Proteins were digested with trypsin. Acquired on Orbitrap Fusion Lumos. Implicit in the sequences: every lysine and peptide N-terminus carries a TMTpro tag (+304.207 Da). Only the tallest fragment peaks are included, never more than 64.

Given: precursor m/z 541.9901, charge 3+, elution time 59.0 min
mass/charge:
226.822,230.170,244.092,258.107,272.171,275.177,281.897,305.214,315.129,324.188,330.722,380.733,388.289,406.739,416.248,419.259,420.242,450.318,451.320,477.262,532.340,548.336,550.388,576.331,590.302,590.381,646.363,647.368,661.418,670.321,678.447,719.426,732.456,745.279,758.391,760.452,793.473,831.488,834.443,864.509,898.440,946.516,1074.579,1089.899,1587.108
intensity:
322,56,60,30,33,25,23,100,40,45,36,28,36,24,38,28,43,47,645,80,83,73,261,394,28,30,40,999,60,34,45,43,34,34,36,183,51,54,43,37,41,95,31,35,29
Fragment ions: y1 +K (451.32); y2 +V (550.39); y3 +Q (678.45); y4 +D (793.47); y5 +A (864.51); b1 +D (420.24); b2 +G (477.26); b3 +V (576.33); b4 +A (647.37); b5 +L (760.45); b6 +A (831.49); b7 +D (946.52); b8 +Q (1074.58); y3-17 (661.42); a3 (548.34); a5 (732.46); int. DQ (244.09); int. ADQ (315.13); tag ion (305.21)
Hits: {"DGVALADQVK": 0.99}
Modified residues: only the fixed ones
Chemical formula: C59[13C]14H124N14[15N]4O22
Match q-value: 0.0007
Precursor neutral mass: 1622.948 Da
Order not shown by the fragments: none